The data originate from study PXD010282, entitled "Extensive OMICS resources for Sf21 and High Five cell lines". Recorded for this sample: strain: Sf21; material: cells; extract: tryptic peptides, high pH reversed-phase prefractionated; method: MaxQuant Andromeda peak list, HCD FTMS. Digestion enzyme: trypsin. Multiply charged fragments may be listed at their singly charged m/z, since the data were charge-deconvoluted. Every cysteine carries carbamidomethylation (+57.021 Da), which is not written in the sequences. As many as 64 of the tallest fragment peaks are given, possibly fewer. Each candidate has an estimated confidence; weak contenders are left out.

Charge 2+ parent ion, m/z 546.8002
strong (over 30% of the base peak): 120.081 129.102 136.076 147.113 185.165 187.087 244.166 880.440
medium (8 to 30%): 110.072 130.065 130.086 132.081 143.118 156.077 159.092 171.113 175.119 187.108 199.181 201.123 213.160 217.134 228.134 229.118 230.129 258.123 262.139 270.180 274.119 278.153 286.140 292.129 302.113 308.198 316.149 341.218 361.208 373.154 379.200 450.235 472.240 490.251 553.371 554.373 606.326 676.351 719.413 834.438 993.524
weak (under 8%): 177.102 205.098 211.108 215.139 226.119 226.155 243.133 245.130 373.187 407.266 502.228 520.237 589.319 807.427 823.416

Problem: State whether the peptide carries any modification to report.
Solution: None.

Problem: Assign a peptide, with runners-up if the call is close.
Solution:
1. VLGFSVEVDK [near certain, 99%]

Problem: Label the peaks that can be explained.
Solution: 147.113: y1, 262.139: y2, 361.208: y3, 490.251: y4, 589.319: y5, 676.351: y6, 823.416: y7, 880.440: y8, 993.524: y9, 213.160: b2, 270.180: b3, 129.102: y1-H2O, 130.086: y1-NH3, 472.240: y4-H2O, 185.165: a2, 274.119: internal GFS-H2O, 292.129: internal GFS, 316.149: internal SVE, 120.081: F immonium

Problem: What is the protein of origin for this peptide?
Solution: Caspase-8 (LOC118266881, A0A9R0F293, Spodoptera frugiperda), residues 200 to 209 (not unique: other genes encoding it, 1).

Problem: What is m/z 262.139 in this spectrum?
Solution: m/z 262.139 corresponds to y2, i.e. the last 2 residues (DK), charge 1+.